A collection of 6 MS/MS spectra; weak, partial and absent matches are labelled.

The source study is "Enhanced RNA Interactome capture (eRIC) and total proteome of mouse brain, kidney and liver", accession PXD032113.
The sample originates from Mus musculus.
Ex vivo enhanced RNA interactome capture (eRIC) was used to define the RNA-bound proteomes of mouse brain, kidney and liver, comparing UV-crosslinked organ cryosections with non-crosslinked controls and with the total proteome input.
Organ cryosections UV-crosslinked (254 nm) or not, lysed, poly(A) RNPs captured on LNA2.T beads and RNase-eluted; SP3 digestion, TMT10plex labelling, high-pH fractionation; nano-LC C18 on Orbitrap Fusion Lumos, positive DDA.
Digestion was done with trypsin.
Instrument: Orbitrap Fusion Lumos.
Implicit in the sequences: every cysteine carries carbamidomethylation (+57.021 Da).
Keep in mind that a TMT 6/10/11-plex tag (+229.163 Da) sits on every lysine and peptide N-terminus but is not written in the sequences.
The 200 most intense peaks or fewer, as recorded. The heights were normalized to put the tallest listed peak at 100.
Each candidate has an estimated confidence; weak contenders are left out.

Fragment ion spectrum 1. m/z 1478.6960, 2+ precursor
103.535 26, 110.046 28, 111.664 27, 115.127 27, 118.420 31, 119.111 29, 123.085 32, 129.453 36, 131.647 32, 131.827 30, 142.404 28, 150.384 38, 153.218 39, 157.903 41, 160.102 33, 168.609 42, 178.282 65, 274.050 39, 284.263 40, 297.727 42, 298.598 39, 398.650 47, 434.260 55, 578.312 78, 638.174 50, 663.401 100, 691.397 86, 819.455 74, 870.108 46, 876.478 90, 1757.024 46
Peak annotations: -
Peptide candidates: no peptide assigned
Neutral mass: 2955.377 Da

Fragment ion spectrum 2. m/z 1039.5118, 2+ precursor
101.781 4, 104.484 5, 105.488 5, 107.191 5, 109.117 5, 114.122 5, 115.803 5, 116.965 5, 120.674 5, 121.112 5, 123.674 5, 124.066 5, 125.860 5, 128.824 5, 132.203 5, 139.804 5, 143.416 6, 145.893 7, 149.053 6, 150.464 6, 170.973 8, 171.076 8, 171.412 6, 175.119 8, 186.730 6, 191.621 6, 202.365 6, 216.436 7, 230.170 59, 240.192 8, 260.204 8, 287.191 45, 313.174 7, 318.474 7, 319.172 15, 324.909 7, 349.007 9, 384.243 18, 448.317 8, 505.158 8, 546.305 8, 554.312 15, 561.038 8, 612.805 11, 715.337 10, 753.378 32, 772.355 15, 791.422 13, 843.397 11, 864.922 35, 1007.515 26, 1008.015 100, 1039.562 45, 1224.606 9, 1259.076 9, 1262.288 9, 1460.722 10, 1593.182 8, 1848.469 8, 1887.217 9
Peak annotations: 230.170 (tag ion), 287.191 (b1+), 1007.515 (p-CH4SO++), 384.243 (b2+), 772.355 (y8+), 319.172 (y3+), 554.312 (b4+), 791.422 (b7-CH4SO+), 843.397 (y9+), 1460.722 (b14+), 715.337 (y7+), 175.119 (y1+)
Peptide candidates:
  GPP[Oxidation]GPM[Oxidation]GPP[Oxidation]GLAGPP[Oxidation]GESGR (0.25)
  GPP[Oxidation]GP[Oxidation]MGPP[Oxidation]GLAGPP[Oxidation]GESGR (0.05)
  GPP[Oxidation]GPMGP[Oxidation]P[Oxidation]GLAGPP[Oxidation]GESGR (0.05)
Neutral mass: 2077.009 Da

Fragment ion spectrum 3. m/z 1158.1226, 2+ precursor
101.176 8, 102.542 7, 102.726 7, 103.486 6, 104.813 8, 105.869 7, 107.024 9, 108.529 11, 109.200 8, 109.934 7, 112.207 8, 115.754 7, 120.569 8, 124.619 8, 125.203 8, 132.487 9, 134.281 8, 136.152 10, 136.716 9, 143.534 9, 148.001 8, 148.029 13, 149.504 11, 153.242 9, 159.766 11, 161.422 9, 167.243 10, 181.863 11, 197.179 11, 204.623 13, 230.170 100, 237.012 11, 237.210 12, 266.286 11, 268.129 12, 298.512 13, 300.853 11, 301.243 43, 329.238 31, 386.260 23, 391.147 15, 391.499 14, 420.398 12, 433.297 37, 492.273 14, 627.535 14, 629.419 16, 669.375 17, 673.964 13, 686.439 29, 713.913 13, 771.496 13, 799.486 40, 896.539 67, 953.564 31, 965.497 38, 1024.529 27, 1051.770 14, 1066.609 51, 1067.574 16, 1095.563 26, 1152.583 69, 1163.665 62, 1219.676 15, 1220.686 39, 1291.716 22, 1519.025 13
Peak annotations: 230.170 (tag ion), 1152.583 (b11+), 896.539 (y7+), 1163.665 (y10+), 1066.609 (y9+), 301.243 (a1+), 799.486 (y6+), 1220.686 (y11+), 965.497 (y19++), 433.297 (y2+), 953.564 (y8+), 329.238 (b1+), 686.439 (y5+), 1024.529 (b9+), 1095.563 (b10+), 386.260 (b2+), 1291.716 (y12+), 669.375 (b5+), 1067.574 (a10+), 629.419 (y4+), 268.129 (int P[Oxidation]GP)
Peptide candidates:
  VGP[Oxidation]P[Oxidation]GPSGNAGPP[Oxidation]GPP[Oxidation]GPVGK (0.70)
Neutral mass: 2314.231 Da

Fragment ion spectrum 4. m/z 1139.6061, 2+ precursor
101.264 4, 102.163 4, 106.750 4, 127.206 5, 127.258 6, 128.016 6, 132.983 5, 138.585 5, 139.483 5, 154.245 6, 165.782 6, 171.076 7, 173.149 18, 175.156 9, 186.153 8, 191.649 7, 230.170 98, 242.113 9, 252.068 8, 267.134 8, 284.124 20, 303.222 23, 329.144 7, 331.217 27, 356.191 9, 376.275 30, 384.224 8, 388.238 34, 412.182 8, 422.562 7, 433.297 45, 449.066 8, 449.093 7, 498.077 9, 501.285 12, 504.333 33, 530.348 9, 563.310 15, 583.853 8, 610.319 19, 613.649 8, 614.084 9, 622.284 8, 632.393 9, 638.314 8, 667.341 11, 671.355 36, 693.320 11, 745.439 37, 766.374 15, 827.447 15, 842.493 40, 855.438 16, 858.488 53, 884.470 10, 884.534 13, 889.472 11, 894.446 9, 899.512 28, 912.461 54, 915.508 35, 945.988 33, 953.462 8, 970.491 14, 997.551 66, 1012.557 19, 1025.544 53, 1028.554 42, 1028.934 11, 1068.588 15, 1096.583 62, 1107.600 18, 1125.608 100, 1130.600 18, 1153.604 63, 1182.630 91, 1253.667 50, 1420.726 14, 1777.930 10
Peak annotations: 1125.608 (y10+), 230.170 (tag ion), 1182.630 (y11+), 997.551 (a9+), 1153.604 (b11+), 1096.583 (b10+), 912.461 (b8+), 1025.544 (b9+), 858.488 (y7+), 1253.667 (y12+), 433.297 (y2+), 1028.554 (y9+), 745.439 (y6+), 671.355 (b5+), 915.508 (y8+), 388.238 (b2+), 504.333 (y3+), 945.988 (y19++), 376.275 (y1+), 331.217 (b1+), 303.222 (a1+), 284.124 (int GP[Oxidation]P[Oxidation]), 1130.600 (p-H2O++), 855.438 (b7+), 1068.588 (a10+), 563.310 (y10++), 827.447 (a7+), 1420.726 (b14+), 501.285 (b3+), 889.472 (y18++), 1777.930 (y18+), 884.470 (a8+), 632.393 (y5+), 242.113 (int GPS), 894.446 (b8-H2O+), 412.182 (int P[Oxidation]GPSG), 171.076 (int GP[Oxidation])
Peptide candidates:
  TGP[Oxidation]P[Oxidation]GPSGIAGPP[Oxidation]GP[Oxidation]P[Oxidation]GAAGK (0.70)
Neutral mass: 2277.198 Da

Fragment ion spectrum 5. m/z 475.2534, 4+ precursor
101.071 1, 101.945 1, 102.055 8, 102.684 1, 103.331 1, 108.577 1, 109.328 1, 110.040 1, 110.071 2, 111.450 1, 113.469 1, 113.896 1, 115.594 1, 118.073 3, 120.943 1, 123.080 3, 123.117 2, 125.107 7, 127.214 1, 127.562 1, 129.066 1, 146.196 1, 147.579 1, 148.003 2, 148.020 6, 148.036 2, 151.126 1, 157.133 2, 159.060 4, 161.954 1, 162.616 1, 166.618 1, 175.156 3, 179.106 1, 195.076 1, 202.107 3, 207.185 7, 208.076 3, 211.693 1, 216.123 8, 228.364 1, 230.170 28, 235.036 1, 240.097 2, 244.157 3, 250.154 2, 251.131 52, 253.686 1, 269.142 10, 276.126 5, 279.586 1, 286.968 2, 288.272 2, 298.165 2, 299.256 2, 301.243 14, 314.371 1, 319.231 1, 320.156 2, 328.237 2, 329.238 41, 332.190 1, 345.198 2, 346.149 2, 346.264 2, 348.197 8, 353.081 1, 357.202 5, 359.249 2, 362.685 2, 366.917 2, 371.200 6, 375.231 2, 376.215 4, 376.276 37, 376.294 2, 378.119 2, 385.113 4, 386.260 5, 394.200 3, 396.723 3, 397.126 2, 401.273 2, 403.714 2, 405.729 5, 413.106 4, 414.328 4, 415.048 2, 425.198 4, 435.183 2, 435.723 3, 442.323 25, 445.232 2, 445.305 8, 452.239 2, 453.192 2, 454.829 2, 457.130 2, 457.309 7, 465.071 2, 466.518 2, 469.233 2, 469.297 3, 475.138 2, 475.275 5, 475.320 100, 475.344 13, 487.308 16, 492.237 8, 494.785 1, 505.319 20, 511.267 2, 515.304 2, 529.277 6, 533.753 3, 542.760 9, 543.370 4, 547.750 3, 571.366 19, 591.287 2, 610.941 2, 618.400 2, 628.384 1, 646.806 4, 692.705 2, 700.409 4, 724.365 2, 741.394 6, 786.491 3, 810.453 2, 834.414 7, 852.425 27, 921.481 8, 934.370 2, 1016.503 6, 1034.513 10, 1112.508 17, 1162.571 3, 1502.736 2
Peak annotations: 329.238 (b1+), 376.276 (y1+), 230.170 (tag ion), 852.425 (b5+), 442.323 (b2+), 505.319 (y2+), 571.366 (b3+), 1112.508 (b7+), 487.308 (y2-H2O+), 301.243 (a1+), 102.055 (immonium E), 834.414 (b5-H2O+), 414.328 (a2+), 413.106 (int E[Cation:Al]QM), 543.370 (a3+), 244.157 (y2-H2O++), 786.491 (y5+), 724.365 (b4+), 618.400 (y3+), 359.249 (y1-NH3+), 101.071 (immonium Q)
Peptide candidates:
  VIEEQMEPALEK with an aluminium ion in place of three protons (+23.958 Da); the site is not settled (0.90)
Protein: Leucine-rich PPR motif-containing protein, mitochondrial (Lrpprc, Q6PB66)
Neutral mass: 1896.984 Da

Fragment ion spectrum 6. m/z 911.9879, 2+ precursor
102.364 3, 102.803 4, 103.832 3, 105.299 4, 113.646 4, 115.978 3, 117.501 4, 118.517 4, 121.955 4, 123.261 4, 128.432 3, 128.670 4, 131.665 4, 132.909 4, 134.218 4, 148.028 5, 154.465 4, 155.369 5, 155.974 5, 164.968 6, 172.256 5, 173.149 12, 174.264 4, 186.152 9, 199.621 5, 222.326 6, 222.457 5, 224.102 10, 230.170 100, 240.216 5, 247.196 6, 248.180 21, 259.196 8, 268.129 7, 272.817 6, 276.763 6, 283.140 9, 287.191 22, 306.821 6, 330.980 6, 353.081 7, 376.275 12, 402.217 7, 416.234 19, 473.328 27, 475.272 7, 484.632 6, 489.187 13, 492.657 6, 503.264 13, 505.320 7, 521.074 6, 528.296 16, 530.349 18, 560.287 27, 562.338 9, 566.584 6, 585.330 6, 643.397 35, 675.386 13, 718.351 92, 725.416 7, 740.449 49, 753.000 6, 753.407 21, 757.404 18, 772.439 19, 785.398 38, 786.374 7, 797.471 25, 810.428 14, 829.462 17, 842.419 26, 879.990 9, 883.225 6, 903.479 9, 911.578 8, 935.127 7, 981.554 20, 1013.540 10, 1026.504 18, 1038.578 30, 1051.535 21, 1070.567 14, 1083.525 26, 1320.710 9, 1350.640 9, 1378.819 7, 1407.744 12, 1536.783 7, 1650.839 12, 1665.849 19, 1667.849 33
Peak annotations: 230.170 (tag ion), 740.449 (y5+), 785.398 (b6+), 643.397 (y4+), 1038.578 (y9+), 473.328 (y2+), 842.419 (b7+), 1083.525 (b10+), 797.471 (y6+), 287.191 (b1+), 981.554 (y8+), 1026.504 (b9+), 757.404 (a6+), 530.349 (y3+), 376.275 (y1+), 1350.640 (b13+), 903.479 (p-NH3++), 283.140 (int QGP), 259.196 (a1+), 1536.783 (y14+), 268.129 (int GPP[Oxidation])
Peptide candidates:
  GP[Oxidation]SGP[Oxidation]QGPSGPP[Oxidation]GPK (0.30)
Neutral mass: 1821.961 Da